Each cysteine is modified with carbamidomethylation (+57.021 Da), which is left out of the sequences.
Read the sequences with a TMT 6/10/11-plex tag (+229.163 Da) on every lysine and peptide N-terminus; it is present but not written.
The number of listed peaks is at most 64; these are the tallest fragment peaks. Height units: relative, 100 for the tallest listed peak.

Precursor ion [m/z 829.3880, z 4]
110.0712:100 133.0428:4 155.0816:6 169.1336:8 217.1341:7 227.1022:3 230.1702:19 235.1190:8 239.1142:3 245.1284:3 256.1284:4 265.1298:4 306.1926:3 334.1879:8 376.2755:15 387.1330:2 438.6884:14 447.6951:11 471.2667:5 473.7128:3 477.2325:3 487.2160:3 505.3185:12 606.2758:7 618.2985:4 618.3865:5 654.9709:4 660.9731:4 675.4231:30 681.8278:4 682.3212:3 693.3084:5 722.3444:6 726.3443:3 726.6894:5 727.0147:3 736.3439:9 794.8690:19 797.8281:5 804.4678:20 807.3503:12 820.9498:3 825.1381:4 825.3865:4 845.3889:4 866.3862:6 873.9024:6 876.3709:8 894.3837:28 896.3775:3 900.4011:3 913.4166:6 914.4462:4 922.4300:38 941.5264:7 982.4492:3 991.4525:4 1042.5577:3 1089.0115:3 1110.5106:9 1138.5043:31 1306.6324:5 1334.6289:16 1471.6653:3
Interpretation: SCESNSPFPVHPGTPECCTHEGLEK
Assignment confidence: 99%
Mods: only the fixed ones
Chemical formula: C134[13C]8H218N36[15N]2O47S3
Precursor error: +0.6 ppm
Intensity explained: 83%
Bonds covered: 17 of 24
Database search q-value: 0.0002
Order taken from the database: S1-C2, P7-F8, P9-V10, P15-E16, C17-T19, G22-L23
Peak assignments: {"376.28": "y1", "505.32": "y2", "675.42": "y4", "804.47": "y5", "941.53": "y6", "471.27": "y6++", "681.83": "y9++", "794.87": "y11++", "845.39": "y12++", "873.90": "y13++", "922.43": "y14++", "660.97": "y15+++", "1089.01": "y17++", "726.34": "y17+++", "477.23": "b2", "606.28": "b3", "693.31": "b4", "807.35": "b5", "894.38": "b6", "1138.50": "b8", "1334.63": "b10", "736.34": "b11++", "913.42": "y14-H2O++", "982.45": "y15-NH3++", "876.37": "b6-H2O", "866.39": "a6", "1110.51": "a8", "1306.63": "a10", "825.14": "precursor-NH3++++", "155.08": "PG internal", "217.13": "PF-CO internal", "227.10": "PE internal", "235.12": "HP internal", "239.11": "TH internal", "245.13": "PF internal", "256.13": "PGT internal", "334.19": "PVH internal", "387.13": "PEC internal", "110.07": "Imm-H", "133.04": "Imm-C(cam)", "230.17": "intact tag", "825.39": "precursor-NH3++++ M+1"}

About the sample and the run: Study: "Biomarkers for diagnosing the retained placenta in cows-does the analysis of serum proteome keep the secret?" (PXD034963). The sample under study is from Bos taurus. Sample conditions: material: serum; time: 12-24 h after calving; mixed groups: retained placenta and physiologic puerperium samples plus pooled internal standard. Protein cleavage by trypsin. Which instrument? Q Exactive.